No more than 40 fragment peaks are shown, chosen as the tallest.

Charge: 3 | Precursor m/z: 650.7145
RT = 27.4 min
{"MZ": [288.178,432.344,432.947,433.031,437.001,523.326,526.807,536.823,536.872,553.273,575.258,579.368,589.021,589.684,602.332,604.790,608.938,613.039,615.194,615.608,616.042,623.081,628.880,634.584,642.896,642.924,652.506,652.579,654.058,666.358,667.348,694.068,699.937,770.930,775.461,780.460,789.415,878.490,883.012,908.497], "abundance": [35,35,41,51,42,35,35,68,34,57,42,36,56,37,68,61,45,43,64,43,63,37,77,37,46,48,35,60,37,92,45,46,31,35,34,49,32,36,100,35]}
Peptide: GKFMKPGKVVLVLAGRYS
Assignment confidence: low, 60%
Not ruled out: other - low, 40%
Precursor neutral mass: 1949.122 Da
Assignments: 553.27 y5, 666.36 y6, 883.01 y16++, 536.82 b10++, 642.90 b12++

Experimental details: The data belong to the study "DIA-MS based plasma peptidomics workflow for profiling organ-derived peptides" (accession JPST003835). The biological material was derived from Mus musculus. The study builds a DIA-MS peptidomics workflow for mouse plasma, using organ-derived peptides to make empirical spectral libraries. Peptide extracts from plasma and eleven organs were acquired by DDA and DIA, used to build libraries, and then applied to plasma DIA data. Recorded for this sample: material: liver; extract: endogenous peptide extract. Sample preparation did not include digestion with a protease. Acquisition instrument: timsTOF HT.